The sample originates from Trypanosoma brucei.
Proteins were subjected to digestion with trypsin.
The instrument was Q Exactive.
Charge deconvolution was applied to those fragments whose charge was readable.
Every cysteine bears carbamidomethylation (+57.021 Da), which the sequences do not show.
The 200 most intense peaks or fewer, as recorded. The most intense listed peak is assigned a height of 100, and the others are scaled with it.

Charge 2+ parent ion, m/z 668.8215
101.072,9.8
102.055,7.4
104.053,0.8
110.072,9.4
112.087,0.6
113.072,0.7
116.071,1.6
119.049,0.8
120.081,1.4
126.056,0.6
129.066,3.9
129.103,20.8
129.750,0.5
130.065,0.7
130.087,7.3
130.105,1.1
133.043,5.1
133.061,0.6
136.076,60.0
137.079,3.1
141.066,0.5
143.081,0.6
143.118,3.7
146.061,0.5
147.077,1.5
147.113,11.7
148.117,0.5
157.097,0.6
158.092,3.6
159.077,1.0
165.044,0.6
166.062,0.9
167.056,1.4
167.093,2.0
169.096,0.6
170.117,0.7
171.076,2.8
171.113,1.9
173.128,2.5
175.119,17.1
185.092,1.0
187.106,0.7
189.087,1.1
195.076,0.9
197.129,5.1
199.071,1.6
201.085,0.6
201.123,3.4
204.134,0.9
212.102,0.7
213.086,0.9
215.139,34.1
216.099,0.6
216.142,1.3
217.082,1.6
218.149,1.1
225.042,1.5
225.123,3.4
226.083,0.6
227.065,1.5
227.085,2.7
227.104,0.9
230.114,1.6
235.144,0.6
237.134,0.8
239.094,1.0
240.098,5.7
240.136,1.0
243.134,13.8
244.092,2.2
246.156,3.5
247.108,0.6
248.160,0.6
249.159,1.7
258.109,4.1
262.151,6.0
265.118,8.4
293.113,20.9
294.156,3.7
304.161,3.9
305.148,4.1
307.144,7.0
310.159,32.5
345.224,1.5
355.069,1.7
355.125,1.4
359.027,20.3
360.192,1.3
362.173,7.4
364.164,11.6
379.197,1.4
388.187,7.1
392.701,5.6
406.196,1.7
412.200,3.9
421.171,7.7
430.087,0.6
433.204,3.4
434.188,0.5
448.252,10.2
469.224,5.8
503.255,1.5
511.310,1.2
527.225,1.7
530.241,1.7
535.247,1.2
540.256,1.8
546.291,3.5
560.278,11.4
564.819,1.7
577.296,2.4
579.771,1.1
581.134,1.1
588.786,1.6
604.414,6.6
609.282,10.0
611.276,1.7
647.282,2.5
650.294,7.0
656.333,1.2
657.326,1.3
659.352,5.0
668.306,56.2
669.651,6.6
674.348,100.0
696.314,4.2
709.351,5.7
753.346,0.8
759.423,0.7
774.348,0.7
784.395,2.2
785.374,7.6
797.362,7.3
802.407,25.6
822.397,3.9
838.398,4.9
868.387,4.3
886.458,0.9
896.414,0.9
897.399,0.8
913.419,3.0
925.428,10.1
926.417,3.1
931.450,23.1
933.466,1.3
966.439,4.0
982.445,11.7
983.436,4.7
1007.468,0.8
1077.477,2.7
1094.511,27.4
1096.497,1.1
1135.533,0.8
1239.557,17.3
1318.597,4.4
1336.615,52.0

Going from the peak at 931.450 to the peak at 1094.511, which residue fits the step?
The gap comes to 163.061. The residue that fits is tyrosine (Y), residue mass 163.063.

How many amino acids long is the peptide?
11 residues.

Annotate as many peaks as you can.
y1 = 175.12, y2 = 262.15, y4 = 448.25, y5 = 577.30, y6 = 674.35, y7 = 802.41, y8 = 931.45, y9 = 1094.51, b2 = 243.13, b3 = 406.20, y1-NH3 = 158.09, y6-H2O = 656.33, y6-NH3 = 657.33, y7-H2O = 784.40, y7-NH3 = 785.37, y7-H2O++ = 392.70, y9-NH3 = 1077.48, b2-H2O = 225.12, b3-H2O = 388.19, a1 = 102.06, a2 = 215.14, internal SV-H2O = 169.10, internal SV = 187.11, internal ES-CO = 189.09, internal ES-H2O = 199.07, internal ES = 217.08, internal PE = 227.10, internal EQ-CO = 230.11, internal EQ-H2O = 240.10, internal EQ = 258.11, internal YE-CO = 265.12, internal YE = 293.11, internal YEQ = 421.17, imm(Q) = 101.07, imm(R-NH3) = 112.09, imm(Y) = 136.08, imm(Y) isotope = 137.08, a2 isotope = 216.14

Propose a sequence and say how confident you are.
EIYEQPESVSR [very strong, 99%]

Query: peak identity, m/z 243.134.
The identity of the m/z 243.134 peak is b2: the first 2 residues (EI), charge 1+.

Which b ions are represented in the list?
b2 and b3.